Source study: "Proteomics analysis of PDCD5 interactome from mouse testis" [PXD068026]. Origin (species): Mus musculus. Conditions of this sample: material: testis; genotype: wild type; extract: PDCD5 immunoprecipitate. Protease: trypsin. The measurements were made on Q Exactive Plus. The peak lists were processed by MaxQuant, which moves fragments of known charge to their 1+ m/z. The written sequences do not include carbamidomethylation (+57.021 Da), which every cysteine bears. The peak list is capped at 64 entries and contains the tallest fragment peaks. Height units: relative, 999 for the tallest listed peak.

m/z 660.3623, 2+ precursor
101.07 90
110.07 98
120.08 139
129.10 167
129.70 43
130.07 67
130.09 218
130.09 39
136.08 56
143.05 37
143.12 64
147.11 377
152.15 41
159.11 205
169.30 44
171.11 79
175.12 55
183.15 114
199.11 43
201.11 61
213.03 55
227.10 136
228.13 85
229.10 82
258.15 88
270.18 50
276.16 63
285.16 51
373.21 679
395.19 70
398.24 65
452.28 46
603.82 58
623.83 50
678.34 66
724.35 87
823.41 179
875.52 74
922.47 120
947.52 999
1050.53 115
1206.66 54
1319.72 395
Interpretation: LGVQVVITDPEK, carrying a sodium ion in place of a proton (+21.982 Da) at an undetermined site 90%
Ions assigned:
m/z 147.11: y1
m/z 276.16: y2
m/z 373.21: y3
m/z 724.35: y6
m/z 823.41: y7
m/z 922.47: y8
m/z 1050.53: y9
m/z 603.82: y11²⁺
m/z 171.11: b2
m/z 270.18: b3
m/z 398.24: b4
m/z 947.52: b9
m/z 129.10: y1-H2O
m/z 130.09: y1-NH3
m/z 258.15: y2-H2O
m/z 143.12: a2
m/z 1319.72: p
m/z 199.11: int(PE-CO)
m/z 227.10: int(PE)
m/z 228.13: int(VQ)
m/z 285.16: int(GVQ)
m/z 101.07: imm Q